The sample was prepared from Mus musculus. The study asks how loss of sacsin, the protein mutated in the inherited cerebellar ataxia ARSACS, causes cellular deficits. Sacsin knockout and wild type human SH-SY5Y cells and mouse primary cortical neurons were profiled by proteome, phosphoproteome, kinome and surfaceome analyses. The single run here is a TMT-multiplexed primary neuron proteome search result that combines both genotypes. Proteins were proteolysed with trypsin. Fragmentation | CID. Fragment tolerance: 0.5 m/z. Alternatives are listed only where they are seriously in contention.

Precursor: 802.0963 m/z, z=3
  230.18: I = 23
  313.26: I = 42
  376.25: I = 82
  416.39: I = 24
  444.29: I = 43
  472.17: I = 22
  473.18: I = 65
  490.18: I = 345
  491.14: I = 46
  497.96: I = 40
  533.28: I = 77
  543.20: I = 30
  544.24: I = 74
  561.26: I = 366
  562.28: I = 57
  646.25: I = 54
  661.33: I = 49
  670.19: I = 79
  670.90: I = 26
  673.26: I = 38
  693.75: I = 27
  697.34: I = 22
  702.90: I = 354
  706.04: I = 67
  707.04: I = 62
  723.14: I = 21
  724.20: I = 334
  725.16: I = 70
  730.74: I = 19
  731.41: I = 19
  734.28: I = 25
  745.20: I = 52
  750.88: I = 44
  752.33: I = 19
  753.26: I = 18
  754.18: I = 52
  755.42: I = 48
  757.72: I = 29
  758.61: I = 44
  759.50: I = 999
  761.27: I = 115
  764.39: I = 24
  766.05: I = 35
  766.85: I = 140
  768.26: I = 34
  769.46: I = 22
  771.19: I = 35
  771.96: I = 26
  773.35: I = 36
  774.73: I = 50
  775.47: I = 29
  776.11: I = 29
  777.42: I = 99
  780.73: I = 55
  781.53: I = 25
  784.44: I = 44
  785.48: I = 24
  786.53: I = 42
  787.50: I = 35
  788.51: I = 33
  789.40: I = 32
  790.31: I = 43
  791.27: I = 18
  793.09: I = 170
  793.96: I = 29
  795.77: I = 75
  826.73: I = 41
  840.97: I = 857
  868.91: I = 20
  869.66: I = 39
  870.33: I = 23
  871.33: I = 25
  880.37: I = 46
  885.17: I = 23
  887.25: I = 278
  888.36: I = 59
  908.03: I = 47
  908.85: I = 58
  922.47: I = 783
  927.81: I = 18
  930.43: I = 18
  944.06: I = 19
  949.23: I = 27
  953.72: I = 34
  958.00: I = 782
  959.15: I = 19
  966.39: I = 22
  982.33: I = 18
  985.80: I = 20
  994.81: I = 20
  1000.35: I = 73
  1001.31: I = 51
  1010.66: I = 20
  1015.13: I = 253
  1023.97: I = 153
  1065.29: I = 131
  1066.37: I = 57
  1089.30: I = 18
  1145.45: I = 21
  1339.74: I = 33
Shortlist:
1. (+229.16)-H(+57.02)PYFYAPELLYYANK(+229.16) | moderate
Fragment ions: 376.25 = y1 | 490.18 = y2 | 561.26 = y3 | 724.20 = y4 | 887.25 = y5 | 1000.35 = y6 | 670.19 = y9++ | 1065.29 = b6 | 646.25 = b8++ | 702.90 = b9++ | 759.50 = b10++ | 840.97 = b11++ | 922.47 = b12++ | 958.00 = b13++ | 1015.13 = b14++ | 491.14 = y2 isotope | 562.28 = y3 isotope | 725.16 = y4 isotope | 888.36 = y5 isotope | 1001.31 = y6 isotope | 1066.37 = b6 isotope